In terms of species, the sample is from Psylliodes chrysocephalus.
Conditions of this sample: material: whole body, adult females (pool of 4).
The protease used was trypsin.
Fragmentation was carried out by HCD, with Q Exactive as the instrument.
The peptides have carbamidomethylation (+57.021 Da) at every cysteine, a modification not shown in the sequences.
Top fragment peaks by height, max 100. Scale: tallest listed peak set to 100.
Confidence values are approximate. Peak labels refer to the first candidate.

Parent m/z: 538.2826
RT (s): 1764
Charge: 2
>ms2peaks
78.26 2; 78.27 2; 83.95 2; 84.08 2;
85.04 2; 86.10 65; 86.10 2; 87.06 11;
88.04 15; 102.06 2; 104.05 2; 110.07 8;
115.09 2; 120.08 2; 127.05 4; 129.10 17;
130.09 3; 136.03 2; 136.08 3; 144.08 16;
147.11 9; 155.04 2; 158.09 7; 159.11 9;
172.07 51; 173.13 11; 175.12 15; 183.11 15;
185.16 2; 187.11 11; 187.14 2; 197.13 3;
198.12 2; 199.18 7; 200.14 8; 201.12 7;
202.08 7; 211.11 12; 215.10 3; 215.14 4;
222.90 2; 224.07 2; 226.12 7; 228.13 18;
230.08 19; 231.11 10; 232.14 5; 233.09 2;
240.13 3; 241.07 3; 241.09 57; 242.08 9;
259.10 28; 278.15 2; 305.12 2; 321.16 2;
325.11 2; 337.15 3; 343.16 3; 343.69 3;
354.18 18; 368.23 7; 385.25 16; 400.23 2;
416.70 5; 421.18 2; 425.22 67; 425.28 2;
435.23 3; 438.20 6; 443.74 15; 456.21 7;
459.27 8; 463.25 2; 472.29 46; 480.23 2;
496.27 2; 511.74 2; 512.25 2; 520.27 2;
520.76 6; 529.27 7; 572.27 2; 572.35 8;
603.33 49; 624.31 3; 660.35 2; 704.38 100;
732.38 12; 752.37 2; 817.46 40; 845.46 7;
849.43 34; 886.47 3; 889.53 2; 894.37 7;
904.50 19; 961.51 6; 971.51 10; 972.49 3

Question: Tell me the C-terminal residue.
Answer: R, arginine.

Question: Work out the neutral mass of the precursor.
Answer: 1074.551 Da, calculated as (m/z − 1.00728) × 2.

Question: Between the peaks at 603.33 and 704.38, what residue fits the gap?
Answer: Difference 101.05, in line with threonine (T) (residue mass 101.05).

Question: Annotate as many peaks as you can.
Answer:
175.12	y1 +R
385.25	y3 +PL
472.29	y4 +S
603.33	y5 +M
704.38	y6 +T
817.46	y7 +L
904.50	y8 +S
961.51	y9 +G
172.07	b2 +NG
259.10	b3 +S
158.09	y1-NH3
368.23	y3-NH3
343.69	y6-H2O(2+)
400.23	y7-H2O(2+)
443.74	y8-H2O(2+)
155.04	b2-NH3
241.09	b3-H2O
242.08	b3-NH3
354.18	b4-H2O
456.21	b5-NH3
87.06	a1
144.08	a2
231.11	a3
529.27	parent-H2O(2+)
173.13	int. SL-CO
183.11	int. SL-H2O
187.14	int. LT-CO
197.13	int. LT-H2O
201.12	int. SL
215.14	int. LT
233.09	int. TM
86.10	immonium L/I
104.05	immonium M

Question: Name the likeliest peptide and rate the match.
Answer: NGSLTMSPLR (confidence 0.99)

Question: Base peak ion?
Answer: Ion: y6. m/z: 704.38. Corresponds to the last 6 residues (TMSPLR), charge 1+.

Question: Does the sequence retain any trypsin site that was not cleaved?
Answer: None were missed.